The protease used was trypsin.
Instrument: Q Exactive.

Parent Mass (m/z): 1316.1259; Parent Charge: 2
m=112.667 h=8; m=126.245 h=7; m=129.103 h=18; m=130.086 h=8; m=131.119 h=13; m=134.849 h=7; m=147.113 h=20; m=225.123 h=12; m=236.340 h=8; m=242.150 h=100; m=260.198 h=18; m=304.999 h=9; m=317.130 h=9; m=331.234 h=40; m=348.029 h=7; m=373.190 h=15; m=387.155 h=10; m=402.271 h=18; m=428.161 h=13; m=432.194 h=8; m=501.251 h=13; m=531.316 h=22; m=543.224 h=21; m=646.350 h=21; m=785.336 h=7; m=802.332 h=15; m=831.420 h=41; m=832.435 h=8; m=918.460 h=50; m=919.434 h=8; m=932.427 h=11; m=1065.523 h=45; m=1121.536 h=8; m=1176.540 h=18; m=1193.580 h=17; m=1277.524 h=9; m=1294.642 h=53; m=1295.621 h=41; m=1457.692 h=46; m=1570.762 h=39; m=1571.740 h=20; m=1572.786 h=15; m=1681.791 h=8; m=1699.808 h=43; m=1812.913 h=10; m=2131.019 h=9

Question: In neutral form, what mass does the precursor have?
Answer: The neutral mass is 2630.237 Da, from (m/z − 1.00728) × 2.

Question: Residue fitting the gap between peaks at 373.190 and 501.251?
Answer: They sit 128.061 apart, and that matches glutamine (Q) (residue mass 128.059).

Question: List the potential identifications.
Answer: LQMQGM[Oxidation]NLELYTQFSGQDEAALK
Confidence in the match: confident
Next best: n/a

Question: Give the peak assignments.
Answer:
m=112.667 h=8 [unknown]; m=126.245 h=7 [unknown]; m=129.103 h=18 [y1-H2O]; m=130.086 h=8 [y1-NH3]; m=131.119 h=13 [unknown]; m=134.849 h=7 [unknown]; m=147.113 h=20 [y1]; m=225.123 h=12 [b2-NH3]; m=236.340 h=8 [unknown]; m=242.150 h=100 [b2]; m=260.198 h=18 [y2]; m=304.999 h=9 [unknown]; m=317.130 h=9 [int(MQG)]; m=331.234 h=40 [y3]; m=348.029 h=7 [unknown]; m=373.190 h=15 [b3]; m=387.155 h=10 [int(DEAA)]; m=402.271 h=18 [y4]; m=428.161 h=13 [unknown]; m=432.194 h=8 [int(GM[Oxidation]NL)]; m=501.251 h=13 [b4]; m=531.316 h=22 [y5]; m=543.224 h=21 [unknown]; m=646.350 h=21 [y6]; m=785.336 h=7 [unknown]; m=802.332 h=15 [b7-NH3]; m=831.420 h=41 [y8]; m=832.435 h=8 [unknown]; m=918.460 h=50 [y9]; m=919.434 h=8 [unknown]; m=932.427 h=11 [b8]; m=1065.523 h=45 [y10]; m=1121.536 h=8 [y20-NH3²⁺]; m=1176.540 h=18 [y11-NH3]; m=1193.580 h=17 [y11]; m=1277.524 h=9 [unknown]; m=1294.642 h=53 [y12]; m=1295.621 h=41 [unknown]; m=1457.692 h=46 [y13]; m=1570.762 h=39 [y14]; m=1571.740 h=20 [unknown]; m=1572.786 h=15 [unknown]; m=1681.791 h=8 [y15-H2O]; m=1699.808 h=43 [y15]; m=1812.913 h=10 [y16]; m=2131.019 h=9 [y19]